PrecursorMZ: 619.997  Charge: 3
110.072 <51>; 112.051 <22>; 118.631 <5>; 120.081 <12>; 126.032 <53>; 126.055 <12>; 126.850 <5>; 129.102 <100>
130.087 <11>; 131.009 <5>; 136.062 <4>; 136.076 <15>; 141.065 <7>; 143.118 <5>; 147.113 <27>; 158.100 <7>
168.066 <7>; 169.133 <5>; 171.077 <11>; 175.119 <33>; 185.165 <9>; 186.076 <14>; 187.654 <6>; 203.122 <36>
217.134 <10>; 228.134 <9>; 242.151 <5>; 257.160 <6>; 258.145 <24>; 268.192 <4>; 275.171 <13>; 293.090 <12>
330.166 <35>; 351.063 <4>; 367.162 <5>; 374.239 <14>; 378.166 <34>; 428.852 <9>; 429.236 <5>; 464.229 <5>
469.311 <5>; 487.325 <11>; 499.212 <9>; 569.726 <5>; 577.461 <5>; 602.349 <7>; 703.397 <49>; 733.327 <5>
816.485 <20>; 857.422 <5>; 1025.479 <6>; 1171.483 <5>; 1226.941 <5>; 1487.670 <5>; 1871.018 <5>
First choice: MVKPGTENNAITDLVQK
Confidence: very strong, 99%
Chemical formula: C79H136N22O27S | Monoisotopic mass: 1856.9666 Da | Share of listed intensity explained: 48% | Species: Exaiptasia diaphana | Precursor neutral mass: 1856.969 Da
Annotation: 129.102 [y1-H2O] | 130.087 [y1-NH3] | 147.113 [y1] | 203.122 [a2] | 257.160 [y2-H2O] | 258.145 [y2-NH3] | 275.171 [y2] | 330.166 [internal ITD] | 374.239 [y3] | 429.236 [internal TDLV] | 469.311 [y4-H2O] | 487.325 [y4] | 499.212 [internal PGTEN] | 602.349 [y5] | 703.397 [y6] | 816.485 [y7] | 857.422 [b8] | 1025.479 [b10-NH3]

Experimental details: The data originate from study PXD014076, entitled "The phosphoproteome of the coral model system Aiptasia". The origin of the sample is Exaiptasia diaphana. Sample details: material: whole anemones; extract: TiO2 phosphopeptide enrichment after high pH fractionation. Proteins were digested with trypsin. Multiply charged fragments may be listed at their singly charged m/z, since the data were charge-deconvoluted.